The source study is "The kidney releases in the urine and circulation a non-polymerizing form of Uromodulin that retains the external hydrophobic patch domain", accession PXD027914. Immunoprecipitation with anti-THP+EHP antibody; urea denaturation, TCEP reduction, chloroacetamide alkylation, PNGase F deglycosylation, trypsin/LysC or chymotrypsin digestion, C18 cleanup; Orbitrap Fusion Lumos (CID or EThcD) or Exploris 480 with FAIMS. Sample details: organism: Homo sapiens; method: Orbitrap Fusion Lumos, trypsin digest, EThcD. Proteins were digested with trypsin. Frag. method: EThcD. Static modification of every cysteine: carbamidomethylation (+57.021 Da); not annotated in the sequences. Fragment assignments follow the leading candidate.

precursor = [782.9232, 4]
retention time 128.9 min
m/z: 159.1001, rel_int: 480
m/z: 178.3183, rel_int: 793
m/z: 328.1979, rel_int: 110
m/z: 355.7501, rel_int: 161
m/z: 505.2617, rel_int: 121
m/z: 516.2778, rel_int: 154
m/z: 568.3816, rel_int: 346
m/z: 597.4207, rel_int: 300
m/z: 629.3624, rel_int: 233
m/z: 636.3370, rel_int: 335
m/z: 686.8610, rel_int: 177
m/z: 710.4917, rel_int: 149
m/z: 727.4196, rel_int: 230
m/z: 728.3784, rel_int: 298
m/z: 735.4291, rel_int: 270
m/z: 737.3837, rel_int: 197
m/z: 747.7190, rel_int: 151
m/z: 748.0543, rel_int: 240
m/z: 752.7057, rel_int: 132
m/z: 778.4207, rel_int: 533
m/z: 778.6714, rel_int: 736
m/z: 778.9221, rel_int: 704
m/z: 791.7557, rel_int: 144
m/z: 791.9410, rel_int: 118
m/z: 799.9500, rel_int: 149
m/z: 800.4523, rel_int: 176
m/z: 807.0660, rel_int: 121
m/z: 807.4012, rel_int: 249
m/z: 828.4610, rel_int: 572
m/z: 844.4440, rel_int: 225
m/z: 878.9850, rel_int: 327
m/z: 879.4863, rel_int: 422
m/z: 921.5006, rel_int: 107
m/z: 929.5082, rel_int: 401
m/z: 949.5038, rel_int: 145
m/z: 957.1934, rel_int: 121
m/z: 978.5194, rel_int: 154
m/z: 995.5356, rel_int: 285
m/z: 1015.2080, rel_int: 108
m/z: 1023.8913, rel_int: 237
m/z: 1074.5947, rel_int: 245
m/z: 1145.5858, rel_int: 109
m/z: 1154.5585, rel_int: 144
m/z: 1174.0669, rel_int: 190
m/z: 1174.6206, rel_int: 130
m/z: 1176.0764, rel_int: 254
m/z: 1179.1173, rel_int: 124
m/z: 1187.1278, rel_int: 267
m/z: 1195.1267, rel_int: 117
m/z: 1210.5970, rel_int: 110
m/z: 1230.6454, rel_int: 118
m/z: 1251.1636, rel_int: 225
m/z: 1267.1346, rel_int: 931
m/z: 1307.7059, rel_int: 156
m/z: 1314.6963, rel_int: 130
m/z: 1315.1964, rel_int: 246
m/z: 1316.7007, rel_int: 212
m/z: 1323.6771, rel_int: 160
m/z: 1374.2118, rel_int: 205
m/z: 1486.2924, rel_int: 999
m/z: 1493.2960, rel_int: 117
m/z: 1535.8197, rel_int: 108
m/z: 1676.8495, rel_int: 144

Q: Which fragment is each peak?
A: {"710.4917": "y6", "355.7501": "y6^2", "735.4291": "y13^2", "799.9500": "y14^2 +E", "828.4610": "y15^2 +G", "878.9850": "y16^2 +T", "929.5082": "y17^2 +T", "159.1001": "z1 +R", "597.4207": "z5", "727.4196": "z13^2", "791.9410": "z14^2 +E", "921.5006": "z17^2 +TTG", "1251.1636": "z23^2", "1307.7059": "z24^2 +L", "957.1934": "z27^3 +IAA", "995.5356": "z28^3 +D", "636.3370": "b13^2", "686.8610": "b14^2 +T", "737.3837": "b15^2 +T", "807.0660": "b24^3", "516.2778": "c6", "629.3624": "c7 +L", "1074.5947": "c11", "1676.8495": "c17", "1154.5585": "c23^2", "1267.1346": "c25^2 +KP", "1323.6771": "c26^2 +I", "1486.2924": "c29^2 +ILV", "728.3784": "b15-H2O^2", "778.4207": "precursor-H2O^4", "778.6714": "precursor-NH3^4", "778.9221": "precursor-NH3^4 iso1", "800.4523": "y14^2 iso1", "807.4012": "b24^3 iso1", "879.4863": "y16^2 iso1"}

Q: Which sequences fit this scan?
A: AGDIAALIGM[Oxidation]KDVTTGETLCDAAKPIILVR, very high

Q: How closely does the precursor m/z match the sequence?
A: The calculated m/z is 782.9228, so the error is +0.5 ppm.